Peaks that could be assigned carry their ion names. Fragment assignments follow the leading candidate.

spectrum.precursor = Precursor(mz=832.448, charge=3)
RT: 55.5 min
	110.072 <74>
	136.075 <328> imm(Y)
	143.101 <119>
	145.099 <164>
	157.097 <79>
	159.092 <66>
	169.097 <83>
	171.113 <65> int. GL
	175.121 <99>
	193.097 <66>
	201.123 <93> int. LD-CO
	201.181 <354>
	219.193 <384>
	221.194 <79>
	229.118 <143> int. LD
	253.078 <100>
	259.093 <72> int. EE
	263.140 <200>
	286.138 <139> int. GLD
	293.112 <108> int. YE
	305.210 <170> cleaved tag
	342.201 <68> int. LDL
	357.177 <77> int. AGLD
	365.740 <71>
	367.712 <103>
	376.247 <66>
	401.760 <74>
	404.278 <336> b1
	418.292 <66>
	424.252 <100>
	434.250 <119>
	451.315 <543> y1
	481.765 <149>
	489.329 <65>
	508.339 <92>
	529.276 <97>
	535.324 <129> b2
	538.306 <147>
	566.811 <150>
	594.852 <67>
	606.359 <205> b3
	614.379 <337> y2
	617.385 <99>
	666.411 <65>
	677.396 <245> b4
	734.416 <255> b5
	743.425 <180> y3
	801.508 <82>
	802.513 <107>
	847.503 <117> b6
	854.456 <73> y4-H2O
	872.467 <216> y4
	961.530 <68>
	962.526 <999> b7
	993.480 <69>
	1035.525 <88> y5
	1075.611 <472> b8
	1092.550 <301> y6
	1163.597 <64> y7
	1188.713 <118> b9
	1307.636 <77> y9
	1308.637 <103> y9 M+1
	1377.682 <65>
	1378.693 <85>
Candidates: {"(+304.21)-VMAAGLDLLGSAGYEEYK(+304.21)": "99%"}
Molecular formula: C98[13C]14H179N25[15N]2O34S
Calculated monoisotopic mass: 2494.3239 Da
Protein match: Ovochymase-2 protein (C7M84_019889, A0A423SDJ5)
Protein's organism: Penaeus vannamei
Observed mass: 2494.322 Da

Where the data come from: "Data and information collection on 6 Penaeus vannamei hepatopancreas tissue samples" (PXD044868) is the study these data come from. The sample was obtained from Penaeus vannamei. Sample conditions: material: hepatopancreas; treatment: white spot syndrome virus infection; time: 12 h post infection. The protease used was trypsin. Instrument: Q Exactive HF.